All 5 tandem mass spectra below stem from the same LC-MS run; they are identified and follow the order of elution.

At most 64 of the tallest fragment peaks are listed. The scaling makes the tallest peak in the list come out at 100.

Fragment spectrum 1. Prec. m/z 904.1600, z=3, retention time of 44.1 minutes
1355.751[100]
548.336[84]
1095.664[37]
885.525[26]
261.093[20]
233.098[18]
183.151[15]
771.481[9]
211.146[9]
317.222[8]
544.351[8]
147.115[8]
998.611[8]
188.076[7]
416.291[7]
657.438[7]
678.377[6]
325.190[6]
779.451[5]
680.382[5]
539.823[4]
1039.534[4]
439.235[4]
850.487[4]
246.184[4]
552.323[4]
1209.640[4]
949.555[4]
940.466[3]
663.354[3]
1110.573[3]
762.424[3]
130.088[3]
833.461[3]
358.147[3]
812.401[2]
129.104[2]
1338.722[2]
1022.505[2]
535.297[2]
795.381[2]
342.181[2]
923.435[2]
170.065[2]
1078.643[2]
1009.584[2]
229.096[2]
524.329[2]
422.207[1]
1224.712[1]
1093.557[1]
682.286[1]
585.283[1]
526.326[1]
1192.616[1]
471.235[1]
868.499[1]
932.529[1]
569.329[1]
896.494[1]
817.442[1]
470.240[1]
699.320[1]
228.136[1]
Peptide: [+42.0106]-ISLPLSTVGSVMKMEPLNNLQVAVK
Estimated confidence: 0.85
Theoretical neutral mass: 2709.4809 Da
Measured neutral mass: 2709.458 Da
Assignments:
y1	147.115
y2	246.184
y3	317.222
y4	416.291
y5	544.351
y6	657.438
y7	771.481
y8	885.525
y9	998.611
y10	1095.664
y10 2+	548.336
y11	1224.712
y12 2+	678.377
y1-H2O	129.104
y1-NH3	130.088
y8-NH3	868.499
y10-NH3	1078.643
y10-NH3 2+	539.823
y12-NH3	1338.722
internal LP-CO	183.151
internal LP	211.146
internal LN	228.136
internal NN	229.096
internal ME-CO	233.098
internal ME	261.093
internal PLN	325.190
internal LNN	342.181
internal MEP	358.147
internal PLNN	439.235
internal NNLQ	470.240
internal MEPL	471.235
internal PLNNL	552.323
internal PLNNLQ	680.382

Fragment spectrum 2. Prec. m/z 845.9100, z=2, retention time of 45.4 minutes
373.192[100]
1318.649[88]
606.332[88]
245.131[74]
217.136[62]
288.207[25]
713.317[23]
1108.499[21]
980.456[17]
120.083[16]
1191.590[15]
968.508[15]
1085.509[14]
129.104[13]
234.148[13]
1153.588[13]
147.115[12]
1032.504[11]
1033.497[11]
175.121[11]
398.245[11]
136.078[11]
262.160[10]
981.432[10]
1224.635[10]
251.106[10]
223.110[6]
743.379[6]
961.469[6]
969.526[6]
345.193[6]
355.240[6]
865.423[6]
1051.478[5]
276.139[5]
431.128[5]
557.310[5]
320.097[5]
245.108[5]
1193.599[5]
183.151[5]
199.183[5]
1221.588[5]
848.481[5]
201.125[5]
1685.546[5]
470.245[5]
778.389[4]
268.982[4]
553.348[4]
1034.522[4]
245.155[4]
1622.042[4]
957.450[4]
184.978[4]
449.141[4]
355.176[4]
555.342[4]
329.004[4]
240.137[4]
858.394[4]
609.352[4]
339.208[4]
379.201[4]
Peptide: PFQPLGADSGDPFQSK
Estimated confidence: 0.99
Theoretical neutral mass: 1689.7999 Da
Measured neutral mass: 1689.805 Da
Assignments:
y1	147.115
y2	234.148
y5	606.332
y7	778.389
y8	865.423
y9	980.456
y10	1051.478
y11	1108.499
y12	1221.588
y13	1318.649
b2	245.131
b3	373.192
b4	470.245
b11	1085.509
y1-H2O	129.104
b3-H2O	355.176
a2	217.136
a3	345.193
internal FQ	276.139
internal QPL	339.208
immonium F	120.083

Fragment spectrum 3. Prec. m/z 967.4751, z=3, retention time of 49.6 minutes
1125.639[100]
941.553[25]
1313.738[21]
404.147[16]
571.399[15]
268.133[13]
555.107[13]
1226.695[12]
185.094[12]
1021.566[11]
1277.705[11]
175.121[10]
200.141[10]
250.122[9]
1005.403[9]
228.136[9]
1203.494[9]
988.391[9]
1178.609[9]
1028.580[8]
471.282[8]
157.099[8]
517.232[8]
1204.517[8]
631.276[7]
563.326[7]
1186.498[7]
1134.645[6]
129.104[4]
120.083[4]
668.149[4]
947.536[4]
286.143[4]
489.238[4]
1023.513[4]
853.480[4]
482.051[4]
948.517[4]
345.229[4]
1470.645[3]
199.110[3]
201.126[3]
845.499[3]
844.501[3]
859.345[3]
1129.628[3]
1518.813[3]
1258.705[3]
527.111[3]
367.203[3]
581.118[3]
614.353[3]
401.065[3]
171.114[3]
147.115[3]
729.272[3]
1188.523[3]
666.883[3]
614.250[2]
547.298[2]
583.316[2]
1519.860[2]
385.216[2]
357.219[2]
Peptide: SSNDINGGMEPTPSTVSTPSPSADLLGLR
Estimated confidence: 0.90
Theoretical neutral mass: 2899.3869 Da
Measured neutral mass: 2899.403 Da
Assignments:
y1	175.121
y3	345.229
y5	571.399
y8	844.501
y9	941.553
y9 2+	471.282
y10	1028.580
y11	1125.639
y11 2+	563.326
y12	1226.695
y19 2+	948.517
b4	404.147
b5	517.232
b6	631.276
b10	1005.403
b6-NH3	614.250
b9-NH3	859.345
b15-H2O	1470.645
a5	489.238
internal PS-CO	157.099
internal LG	171.114
internal PS	185.094
internal PT	199.110
internal IN-CO	200.141
internal TV	201.126
internal IN	228.136
internal TPS-H2O	268.133
internal TPS	286.143
internal PSTV	385.216
internal PTPSTV	583.316
y8 13C	845.499

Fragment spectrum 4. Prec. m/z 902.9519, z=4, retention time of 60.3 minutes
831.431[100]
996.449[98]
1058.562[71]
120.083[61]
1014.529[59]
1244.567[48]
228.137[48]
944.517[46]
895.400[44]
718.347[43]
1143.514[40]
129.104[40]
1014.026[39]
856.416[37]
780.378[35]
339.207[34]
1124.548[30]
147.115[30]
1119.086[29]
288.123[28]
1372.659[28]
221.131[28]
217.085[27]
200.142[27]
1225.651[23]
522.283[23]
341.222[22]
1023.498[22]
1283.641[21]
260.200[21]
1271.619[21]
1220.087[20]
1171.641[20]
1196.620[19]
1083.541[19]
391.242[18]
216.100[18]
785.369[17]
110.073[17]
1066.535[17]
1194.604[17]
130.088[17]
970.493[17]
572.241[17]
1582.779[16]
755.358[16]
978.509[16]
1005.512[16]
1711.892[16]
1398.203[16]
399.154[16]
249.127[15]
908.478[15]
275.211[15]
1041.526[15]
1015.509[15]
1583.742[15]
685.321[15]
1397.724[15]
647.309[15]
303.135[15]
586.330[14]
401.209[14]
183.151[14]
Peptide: KSSQSEALLNITNN[+0.9840]GIHFAPLQTFTDEEMMIK
Estimated confidence: 0.85
Other possibilities: KSSQSEALLNITN[+0.9840]NGIHFAPLQTFTDEEMMIK (confidence 0.15)
Same sequence; the site is what is uncertain.
Theoretical neutral mass: 3607.7538 Da
Measured neutral mass: 3607.778 Da
Assignments for the first candidate:
y1	147.115
y2	260.200
y3	391.242
y4	522.283
y6	780.378
y7	895.400
y8	996.449
y9	1143.514
y10	1244.567
y13	1582.779
b6	647.309
b7	718.347
b8	831.431
b9	944.517
b10	1058.562
b11	1171.641
b11 2+	586.330
b18 2+	978.509
b19 2+	1014.026
b21 2+	1119.086
y1-H2O	129.104
y1-NH3	130.088
b10-NH3	1041.526
b19-NH3 2+	1005.512
internal LN-CO	200.142
internal SQ	216.100
internal SE	217.085
internal TF-CO	221.131
internal LN	228.137
internal TF	249.127
internal SEA	288.123
internal SSQ	303.135
internal PLQ	339.207
internal LLN	341.222
internal SEAL	401.209
immonium H	110.073
immonium F	120.083
b19 2+ 13C	1014.529

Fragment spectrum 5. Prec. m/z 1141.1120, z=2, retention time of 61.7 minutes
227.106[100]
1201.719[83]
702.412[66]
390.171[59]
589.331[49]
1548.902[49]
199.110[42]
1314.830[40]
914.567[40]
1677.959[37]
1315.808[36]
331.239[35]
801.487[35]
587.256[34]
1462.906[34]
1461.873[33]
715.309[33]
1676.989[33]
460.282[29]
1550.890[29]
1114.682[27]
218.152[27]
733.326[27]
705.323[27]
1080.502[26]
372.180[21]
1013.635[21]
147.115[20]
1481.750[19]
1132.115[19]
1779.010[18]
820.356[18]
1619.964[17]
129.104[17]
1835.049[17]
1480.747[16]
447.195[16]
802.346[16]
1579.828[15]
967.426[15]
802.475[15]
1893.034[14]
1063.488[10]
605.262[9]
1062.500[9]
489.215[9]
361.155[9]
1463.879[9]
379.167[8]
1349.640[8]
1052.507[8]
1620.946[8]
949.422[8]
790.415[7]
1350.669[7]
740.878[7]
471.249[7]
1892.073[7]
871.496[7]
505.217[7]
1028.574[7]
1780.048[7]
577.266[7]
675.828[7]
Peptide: PEYGGTGASFLSTVLVIEELAK
Estimated confidence: 0.99
Theoretical neutral mass: 2280.1889 Da
Measured neutral mass: 2280.209 Da
Assignments:
y1	147.115
y2	218.152
y3	331.239
y4	460.282
y5	589.331
y6	702.412
y7	801.487
y8	914.567
y9	1013.635
y10	1114.682
y11	1201.719
y13	1461.873
y14	1548.902
y15	1619.964
y18	1835.049
y19	1892.073
b2	227.106
b3	390.171
b4	447.195
b6	605.262
b8	733.326
b9	820.356
b10	967.426
b11	1080.502
b15	1480.747
b16	1579.828
y1-H2O	129.104
b6-H2O	587.256
b8-H2O	715.309
b9-H2O	802.346
b10-H2O	949.422
b11-H2O	1062.500
b14-H2O	1349.640
a2	199.110
a6	577.266
precursor-H2O 2+	1132.115
internal IEE	372.180
internal YGGT	379.167
internal VIEE	471.249
b15 13C	1481.750

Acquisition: Species sampled: Homo sapiens. Ion dissociation was performed by HCD.